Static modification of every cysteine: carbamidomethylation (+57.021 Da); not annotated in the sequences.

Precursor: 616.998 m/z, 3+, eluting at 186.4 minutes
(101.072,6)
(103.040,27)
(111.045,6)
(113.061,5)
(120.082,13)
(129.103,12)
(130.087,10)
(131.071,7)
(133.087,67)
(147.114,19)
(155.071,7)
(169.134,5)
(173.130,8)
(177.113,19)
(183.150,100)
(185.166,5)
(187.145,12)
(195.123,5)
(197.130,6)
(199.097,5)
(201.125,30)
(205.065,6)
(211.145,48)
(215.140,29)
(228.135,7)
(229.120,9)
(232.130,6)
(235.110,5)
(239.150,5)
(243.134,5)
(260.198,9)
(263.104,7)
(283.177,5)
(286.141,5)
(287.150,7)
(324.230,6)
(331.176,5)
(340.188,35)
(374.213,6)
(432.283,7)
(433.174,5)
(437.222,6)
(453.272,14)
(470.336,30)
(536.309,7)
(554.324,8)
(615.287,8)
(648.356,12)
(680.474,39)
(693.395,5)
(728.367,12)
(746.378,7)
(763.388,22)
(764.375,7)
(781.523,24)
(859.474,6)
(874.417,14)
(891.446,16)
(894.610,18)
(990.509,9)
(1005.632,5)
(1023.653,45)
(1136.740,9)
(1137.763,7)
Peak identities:
y1 +K: 147.11
y2 +L: 260.20
y4 +TA: 432.28
y6 +TD: 648.36
y7 +D: 763.39
y8 +Q: 891.45
y9 +V: 990.51
b2 +DL: 229.12
b3 +G: 286.14
b4 +M[+15.9949]: 433.17
b7 +VTI: 746.38
y1-H2O: 129.10
y1-NH3: 130.09
y8-NH3: 874.42
y8-H2O++: 437.22
b6-H2O: 615.29
b7-H2O: 728.37
a2: 201.13
imm(Q): 101.07
Best hit: DLGM[+15.9949]VTILVQDTDTALK [near certain, 99%]
PTMs: oxidation on M4; Elemental formula: C79H137N19O29S; Stretches of unproven order: D1-L2, V5-I7, T12-D13, T14-A15

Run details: Origin (species): Homo sapiens. The sample: method: Q Exactive, LC-MS/MS. For digestion, trypsin was used. Peptides were fragmented with HCD.